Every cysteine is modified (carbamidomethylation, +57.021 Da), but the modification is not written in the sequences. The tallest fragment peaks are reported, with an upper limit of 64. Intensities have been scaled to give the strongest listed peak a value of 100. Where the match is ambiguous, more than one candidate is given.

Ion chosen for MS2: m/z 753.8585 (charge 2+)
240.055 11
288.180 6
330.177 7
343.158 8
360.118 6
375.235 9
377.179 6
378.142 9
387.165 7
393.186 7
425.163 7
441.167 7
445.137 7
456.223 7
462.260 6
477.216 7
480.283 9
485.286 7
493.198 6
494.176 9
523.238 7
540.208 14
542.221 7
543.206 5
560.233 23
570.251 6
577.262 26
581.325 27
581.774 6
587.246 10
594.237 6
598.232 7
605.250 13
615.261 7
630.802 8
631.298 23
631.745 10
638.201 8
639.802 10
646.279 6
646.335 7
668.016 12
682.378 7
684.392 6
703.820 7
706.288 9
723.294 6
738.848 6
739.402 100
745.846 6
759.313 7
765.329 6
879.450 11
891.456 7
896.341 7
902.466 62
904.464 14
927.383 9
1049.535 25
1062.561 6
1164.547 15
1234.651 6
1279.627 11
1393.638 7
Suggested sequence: LDNDFYGTTFSVK
Assignment confidence: near certain
Modifications: none; Bonds covered: 9 of 12; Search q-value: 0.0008; Specificity: one end was not made by the enzyme; Order not shown by the fragments: F10-K13
What each peak is:
ion	m/z
b3	343.158
b4-NH3	441.167
y4	480.283
int NDFY	540.208
a5	577.262
y5	581.325
b5-H2O	587.246
b5	605.250
y11-H2O++	630.802
y11-NH3++	631.298
y11++	639.802
y6	682.378
y7	739.402
y8	902.466
y9	1049.535
y10	1164.547
y12	1393.638

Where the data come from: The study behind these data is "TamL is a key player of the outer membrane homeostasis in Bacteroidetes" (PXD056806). The sample under study is from Flavobacterium johnsoniae. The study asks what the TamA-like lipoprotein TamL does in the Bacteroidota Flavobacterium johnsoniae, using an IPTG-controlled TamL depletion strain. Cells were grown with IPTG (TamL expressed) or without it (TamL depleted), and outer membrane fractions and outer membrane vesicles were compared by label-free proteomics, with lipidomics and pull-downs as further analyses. Conditions of this sample: medium: CYE medium. Peptides were generated by digestion with trypsin. MS instrument: timsTOF Pro.